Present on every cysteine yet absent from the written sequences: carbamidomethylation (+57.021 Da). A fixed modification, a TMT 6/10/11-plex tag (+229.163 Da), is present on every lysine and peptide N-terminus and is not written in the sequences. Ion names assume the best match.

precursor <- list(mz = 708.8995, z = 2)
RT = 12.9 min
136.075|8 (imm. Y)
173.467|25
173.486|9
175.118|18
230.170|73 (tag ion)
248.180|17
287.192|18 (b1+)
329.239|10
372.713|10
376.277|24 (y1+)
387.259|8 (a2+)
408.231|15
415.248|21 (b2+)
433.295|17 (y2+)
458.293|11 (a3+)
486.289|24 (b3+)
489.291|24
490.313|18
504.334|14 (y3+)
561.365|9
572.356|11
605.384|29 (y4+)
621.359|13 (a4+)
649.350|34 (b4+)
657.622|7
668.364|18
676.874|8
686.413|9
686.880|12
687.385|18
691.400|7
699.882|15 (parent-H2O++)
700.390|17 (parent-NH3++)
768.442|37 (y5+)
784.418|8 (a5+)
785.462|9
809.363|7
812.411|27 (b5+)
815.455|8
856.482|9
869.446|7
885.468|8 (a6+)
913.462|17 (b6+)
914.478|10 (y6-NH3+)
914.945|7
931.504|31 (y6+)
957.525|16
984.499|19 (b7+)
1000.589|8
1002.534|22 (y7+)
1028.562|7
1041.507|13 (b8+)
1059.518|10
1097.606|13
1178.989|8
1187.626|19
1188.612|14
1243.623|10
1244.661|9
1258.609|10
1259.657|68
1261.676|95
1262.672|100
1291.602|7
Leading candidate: GQAYYTAGK
Posterior probability: 0.99
Other candidates: none close
PTMs: only the fixed ones
Monoisotopic mass: 1415.7815 Da
Precursor error: +2.1 ppm
Share of listed intensity explained: 43%
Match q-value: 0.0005
Precursor neutral mass: 1415.784 Da
Order not fixed by the main ion series: none

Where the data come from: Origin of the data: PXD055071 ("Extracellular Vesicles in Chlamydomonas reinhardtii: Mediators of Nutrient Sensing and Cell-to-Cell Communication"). The sample under study is from Chlamydomonas reinhardtii. The sample: material: extracellular vesicles from culture medium. The digest was prepared with trypsin. Acquisition: HCD on Orbitrap Fusion.